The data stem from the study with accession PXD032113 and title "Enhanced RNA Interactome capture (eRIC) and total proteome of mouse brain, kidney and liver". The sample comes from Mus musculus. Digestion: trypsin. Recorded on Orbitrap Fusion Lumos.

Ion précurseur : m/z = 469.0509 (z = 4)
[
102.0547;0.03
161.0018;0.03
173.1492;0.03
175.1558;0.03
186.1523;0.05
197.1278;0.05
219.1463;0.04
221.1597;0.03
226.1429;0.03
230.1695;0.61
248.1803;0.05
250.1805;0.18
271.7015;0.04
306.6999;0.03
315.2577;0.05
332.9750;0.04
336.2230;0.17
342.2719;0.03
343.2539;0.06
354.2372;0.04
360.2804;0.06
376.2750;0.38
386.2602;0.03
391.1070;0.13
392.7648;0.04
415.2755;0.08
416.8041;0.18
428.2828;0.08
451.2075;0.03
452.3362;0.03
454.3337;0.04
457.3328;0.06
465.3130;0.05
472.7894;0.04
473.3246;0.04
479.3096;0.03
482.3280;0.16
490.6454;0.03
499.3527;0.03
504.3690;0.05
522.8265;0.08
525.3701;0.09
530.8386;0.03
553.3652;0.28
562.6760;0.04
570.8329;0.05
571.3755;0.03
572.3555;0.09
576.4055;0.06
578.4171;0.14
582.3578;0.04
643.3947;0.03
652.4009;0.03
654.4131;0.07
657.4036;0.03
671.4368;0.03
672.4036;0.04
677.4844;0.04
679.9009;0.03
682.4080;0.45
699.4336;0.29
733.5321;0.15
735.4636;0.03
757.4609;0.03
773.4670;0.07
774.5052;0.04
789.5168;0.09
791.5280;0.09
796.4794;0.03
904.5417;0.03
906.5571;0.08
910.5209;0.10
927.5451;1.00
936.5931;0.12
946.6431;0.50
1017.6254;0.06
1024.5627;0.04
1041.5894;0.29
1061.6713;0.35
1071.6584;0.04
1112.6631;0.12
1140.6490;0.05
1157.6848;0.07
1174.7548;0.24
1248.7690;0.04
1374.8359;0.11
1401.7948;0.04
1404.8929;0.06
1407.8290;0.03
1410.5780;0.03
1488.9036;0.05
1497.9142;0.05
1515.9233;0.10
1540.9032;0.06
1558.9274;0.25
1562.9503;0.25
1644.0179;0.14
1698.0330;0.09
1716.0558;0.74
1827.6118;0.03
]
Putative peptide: (tmt)-LRAEIDNVK(tmt)K(tmt)
Posterior probability: 0.99
Modifications: a TMT 6/10/11-plex tag on the N-terminus, a TMT 6/10/11-plex tag on K9 and a TMT 6/10/11-plex tag on K10; Formula: C75[13C]12H152N19[15N]3O22; Calculated mass: 1872.1765 Da; Mass error: -1.1 ppm; Observed mass: 1872.174 Da; Stretches of unproven order: none
Identified fragments: 376.2750 y1 +K(tmt), 733.5321 y2 +K(tmt), 416.8041 y3²⁺ +V, 946.6431 y4 +N, 1061.6713 y5 +D, 1174.7548 y6 +I, 652.4009 y7²⁺ +E, 1374.8359 y8 +A, 343.2539 b1 +(tmt)-L, 499.3527 b2 +R, 250.1805 b2²⁺, 699.4336 b4 +AE, 927.5451 b6 +ID, 1041.5894 b7 +N, 1140.6490 b8 +V, 570.8329 b8²⁺, 1497.9142 b9 +K(tmt), 465.3130 y4-NH3²⁺, 522.8265 y5-NH3²⁺, 643.3947 y7-H2O²⁺, 757.4609 y9-NH3²⁺, 482.3280 b2-NH3, 553.3652 b3-NH3, 682.4080 b4-NH3, 910.5209 b6-NH3, 1024.5627 b7-NH3, 315.2577 a1, 671.4368 a4, 1112.6631 a8, 457.3328 VK(tmt) internal, 571.3755 NVK(tmt) internal, 102.0547 E immonium, 230.1695 tag ion